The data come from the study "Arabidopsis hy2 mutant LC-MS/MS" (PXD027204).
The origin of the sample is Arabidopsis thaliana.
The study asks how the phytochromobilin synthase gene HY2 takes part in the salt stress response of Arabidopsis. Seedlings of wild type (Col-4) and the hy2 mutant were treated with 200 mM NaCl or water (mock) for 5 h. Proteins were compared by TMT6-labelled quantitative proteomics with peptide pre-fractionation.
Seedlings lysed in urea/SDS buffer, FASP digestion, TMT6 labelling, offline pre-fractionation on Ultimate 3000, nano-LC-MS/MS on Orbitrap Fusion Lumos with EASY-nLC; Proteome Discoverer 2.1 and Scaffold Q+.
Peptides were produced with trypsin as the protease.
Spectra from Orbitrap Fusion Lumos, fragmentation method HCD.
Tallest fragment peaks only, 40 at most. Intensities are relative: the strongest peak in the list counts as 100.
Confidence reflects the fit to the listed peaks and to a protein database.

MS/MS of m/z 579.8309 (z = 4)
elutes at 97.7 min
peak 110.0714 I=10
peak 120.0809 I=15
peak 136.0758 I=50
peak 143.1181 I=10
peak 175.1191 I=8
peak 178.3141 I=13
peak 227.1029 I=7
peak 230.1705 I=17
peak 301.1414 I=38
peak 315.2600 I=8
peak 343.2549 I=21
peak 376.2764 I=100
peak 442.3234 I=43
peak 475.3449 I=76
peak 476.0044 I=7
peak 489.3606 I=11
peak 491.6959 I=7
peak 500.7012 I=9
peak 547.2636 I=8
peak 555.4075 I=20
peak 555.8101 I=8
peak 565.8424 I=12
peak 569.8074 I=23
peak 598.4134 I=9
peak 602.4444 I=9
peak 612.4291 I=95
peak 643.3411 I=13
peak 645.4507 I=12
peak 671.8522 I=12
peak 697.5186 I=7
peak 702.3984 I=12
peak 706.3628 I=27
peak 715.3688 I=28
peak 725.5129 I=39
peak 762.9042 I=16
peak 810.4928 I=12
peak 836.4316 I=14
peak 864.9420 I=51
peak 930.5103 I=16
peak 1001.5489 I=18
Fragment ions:
376.2764 y(1)
475.3449 y(2)
645.4507 y(4)
702.3984 b(6)
930.5103 b(8)
1001.5489 b(9)
569.8074 b(10)++
643.3411 b(11)++
671.8522 b(12)++
715.3688 b(13)++
836.4316 b(15)++
864.9420 b(16)++
706.3628 b(13)-H2O++
762.9042 b(14)-H2O++
110.0714 imm. H
120.0809 imm. F
230.1705 cleaved tag
Top hit: (tmt)-GSLGSAIDAHFGSLEGLVK(tmt)
Match confidence: very strong
Calculated mass: 2315.2891 Da | Precursor mass error: +2.3 ppm | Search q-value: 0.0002 | Order not fixed by the main ion series: G1-A6, I7-D8, L14-E15